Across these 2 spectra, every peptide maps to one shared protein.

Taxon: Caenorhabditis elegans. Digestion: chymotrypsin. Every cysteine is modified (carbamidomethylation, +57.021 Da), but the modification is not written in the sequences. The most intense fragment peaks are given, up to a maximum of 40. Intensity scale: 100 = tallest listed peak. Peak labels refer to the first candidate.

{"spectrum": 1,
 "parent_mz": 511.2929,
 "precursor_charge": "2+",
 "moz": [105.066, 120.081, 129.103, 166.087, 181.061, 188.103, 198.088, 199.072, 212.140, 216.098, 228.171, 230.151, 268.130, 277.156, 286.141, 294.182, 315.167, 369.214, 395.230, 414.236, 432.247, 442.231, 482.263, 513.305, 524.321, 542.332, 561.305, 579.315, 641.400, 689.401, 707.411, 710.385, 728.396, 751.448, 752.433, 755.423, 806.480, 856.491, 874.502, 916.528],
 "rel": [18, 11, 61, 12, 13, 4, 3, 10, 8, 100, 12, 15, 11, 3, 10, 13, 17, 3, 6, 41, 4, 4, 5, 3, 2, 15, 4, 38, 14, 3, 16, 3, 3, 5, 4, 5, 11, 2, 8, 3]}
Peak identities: y1 +F = 166.087 | y2 +K = 294.182 | y3 +T = 395.230 | y4 +S = 482.263 | y5 +P = 579.315 | y6 +K = 707.411 | y7 +V = 806.480 | b2 +SQ = 216.098 | b3 +V = 315.167 | b7 = 728.396 | b8 +K = 856.491 | y2-NH3 = 277.156 | y5-H2O = 561.305 | y6-H2O = 689.401 | y8-H2O = 916.528 | b2-H2O = 198.088 | b2-NH3 = 199.072 | b7-H2O = 710.385 | a2 = 188.103 | int. TK-H2O = 212.140 | int. VK = 228.171 | int. TK = 230.151 | int. PST-H2O = 268.130 | int. PST = 286.141 | int. KPST = 414.236 | imm. F = 120.081
Candidates:
  SQVKPSTKF [90%]

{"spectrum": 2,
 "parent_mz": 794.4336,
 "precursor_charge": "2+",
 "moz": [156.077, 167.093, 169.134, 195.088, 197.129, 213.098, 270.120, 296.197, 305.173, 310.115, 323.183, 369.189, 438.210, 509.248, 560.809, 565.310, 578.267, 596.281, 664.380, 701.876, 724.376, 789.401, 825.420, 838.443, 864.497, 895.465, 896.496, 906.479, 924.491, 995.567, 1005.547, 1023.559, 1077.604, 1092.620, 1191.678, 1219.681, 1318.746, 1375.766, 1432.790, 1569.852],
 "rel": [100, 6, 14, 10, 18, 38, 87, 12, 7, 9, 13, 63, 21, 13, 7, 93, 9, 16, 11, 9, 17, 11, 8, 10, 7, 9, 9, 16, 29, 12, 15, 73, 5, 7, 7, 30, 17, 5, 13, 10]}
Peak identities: y1 +H = 156.077 | y2 +G = 213.098 | y3 +G = 270.120 | y4 +V = 369.189 | y6 +PV = 565.310 | y7 +V = 664.380 | y9 +TV = 864.497 | y14^2 = 701.876 | b3 +KGH = 323.183 | b4 +D = 438.210 | b5 +A = 509.248 | b6 +S = 596.281 | b7 +K = 724.376 | b8 +T = 825.420 | b9 +V = 924.491 | b10 +V = 1023.559 | b11^2 +P = 560.809 | b12 +V = 1219.681 | b13 +V = 1318.746 | b14 +G = 1375.766 | b15 +G = 1432.790 | y2-H2O = 195.088 | b3-H2O = 305.173 | b6-H2O = 578.267 | b9-H2O = 906.479 | b10-H2O = 1005.547 | a9 = 896.496 | a10 = 995.567 | a12 = 1191.678 | int. VP-CO = 169.134 | int. VP = 197.129 | int. VVP = 296.197 | int. GHD = 310.115
Candidates:
  KGHDASKTVVPVVGGH [99%]

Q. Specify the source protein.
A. Malate dehydrogenase, mitochondrial (mdh-2, O02640).

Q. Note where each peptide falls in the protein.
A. KGHDASKTVVPVVGGH (189-204), SQVKPSTKF (214-222).

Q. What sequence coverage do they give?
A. 25 of 341 residues, which is 7%.